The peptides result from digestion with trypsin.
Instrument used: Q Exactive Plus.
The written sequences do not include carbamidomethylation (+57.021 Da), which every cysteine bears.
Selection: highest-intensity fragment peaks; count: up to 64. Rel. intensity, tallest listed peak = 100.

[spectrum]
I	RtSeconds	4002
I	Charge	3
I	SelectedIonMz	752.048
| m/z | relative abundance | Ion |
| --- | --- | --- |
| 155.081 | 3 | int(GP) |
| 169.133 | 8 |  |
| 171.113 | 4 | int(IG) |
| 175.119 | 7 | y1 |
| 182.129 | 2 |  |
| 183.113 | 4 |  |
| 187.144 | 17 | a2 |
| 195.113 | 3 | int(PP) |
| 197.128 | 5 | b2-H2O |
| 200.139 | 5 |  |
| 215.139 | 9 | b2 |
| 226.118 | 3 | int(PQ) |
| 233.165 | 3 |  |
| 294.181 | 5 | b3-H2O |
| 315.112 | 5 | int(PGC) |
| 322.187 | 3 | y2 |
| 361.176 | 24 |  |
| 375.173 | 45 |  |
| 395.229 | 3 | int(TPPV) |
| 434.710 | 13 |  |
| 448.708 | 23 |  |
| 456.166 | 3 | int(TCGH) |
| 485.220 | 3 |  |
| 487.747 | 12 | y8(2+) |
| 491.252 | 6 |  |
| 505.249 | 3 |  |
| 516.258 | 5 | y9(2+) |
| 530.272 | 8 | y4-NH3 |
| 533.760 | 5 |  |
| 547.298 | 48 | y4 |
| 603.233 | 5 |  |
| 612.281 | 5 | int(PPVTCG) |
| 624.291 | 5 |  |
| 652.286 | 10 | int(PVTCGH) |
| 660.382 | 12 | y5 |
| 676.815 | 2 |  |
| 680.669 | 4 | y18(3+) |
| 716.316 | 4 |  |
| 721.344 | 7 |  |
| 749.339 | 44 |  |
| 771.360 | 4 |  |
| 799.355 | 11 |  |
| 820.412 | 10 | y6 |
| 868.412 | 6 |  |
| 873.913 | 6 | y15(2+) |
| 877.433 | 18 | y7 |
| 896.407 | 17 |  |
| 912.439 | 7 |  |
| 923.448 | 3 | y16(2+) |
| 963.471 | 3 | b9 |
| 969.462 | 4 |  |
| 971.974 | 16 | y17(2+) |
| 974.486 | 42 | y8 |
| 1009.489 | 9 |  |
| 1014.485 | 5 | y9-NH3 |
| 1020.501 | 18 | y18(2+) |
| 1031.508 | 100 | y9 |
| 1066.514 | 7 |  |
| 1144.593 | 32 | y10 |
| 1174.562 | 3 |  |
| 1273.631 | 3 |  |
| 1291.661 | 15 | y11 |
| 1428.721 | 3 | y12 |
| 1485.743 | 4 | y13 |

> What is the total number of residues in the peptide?
20 amino acid residues.

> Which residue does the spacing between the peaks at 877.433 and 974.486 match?
The gap equals 97.053 and corresponds to proline (P), which has a residue mass of 97.053.

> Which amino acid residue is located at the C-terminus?
R, that is, arginine.

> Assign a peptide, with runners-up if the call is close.
ITPPVTCGHFIGPGCLPQFR, 99%